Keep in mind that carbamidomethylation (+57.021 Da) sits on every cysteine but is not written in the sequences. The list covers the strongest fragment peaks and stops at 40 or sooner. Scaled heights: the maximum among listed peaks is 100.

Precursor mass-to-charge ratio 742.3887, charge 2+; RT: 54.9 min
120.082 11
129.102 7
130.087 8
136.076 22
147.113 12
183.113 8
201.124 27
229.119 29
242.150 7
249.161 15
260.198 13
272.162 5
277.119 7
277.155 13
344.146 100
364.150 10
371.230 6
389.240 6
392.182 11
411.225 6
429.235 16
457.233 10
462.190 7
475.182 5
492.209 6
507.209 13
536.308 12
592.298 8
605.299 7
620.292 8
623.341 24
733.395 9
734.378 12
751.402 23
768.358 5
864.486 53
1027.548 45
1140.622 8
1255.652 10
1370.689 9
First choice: LDDLYIQSFEIK 99%
Modifications: none; Calculated monoisotopic mass: 1482.7606 Da; Cleavages seen: 11 of 11; Source protein: Pre-rRNA-processing protein PNO1 (PNO1, Q4IN63); Position in protein: 158-169; Species: Gibberella zeae; Neutral mass: 1482.763 Da; Stretches of unproven order: none
Peak assignments: 344.146 -> b3, 864.486 -> y7, 1027.548 -> y8, 229.119 -> b2, 201.124 -> a2, 623.341 -> y5, 751.402 -> y6, 136.076 -> imm. Y, 429.235 -> a4, 249.161 -> int LY-CO, 507.209 -> int DDLY, 260.198 -> y2, 277.155 -> int LY, 734.378 -> y6-NH3, 536.308 -> y4, 147.113 -> y1, 392.182 -> int DLY, 120.082 -> imm. F, 457.233 -> b4, 1255.652 -> y10, 364.150 -> int SFE, 1370.689 -> y11, 1140.622 -> y9, 620.292 -> b5, 592.298 -> a5, 130.087 -> y1-NH3, 242.150 -> int IQ, 277.119 -> int FE, 129.102 -> y1-H2O, 371.230 -> y3-H2O, 389.240 -> y3, 492.209 -> int QSFE

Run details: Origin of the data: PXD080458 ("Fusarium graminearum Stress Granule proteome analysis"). Origin (species): Fusarium graminearum. Sample details: extract: stress granule-enriched fraction. The peptides result from digestion with trypsin. Analysis was carried out on Q Exactive.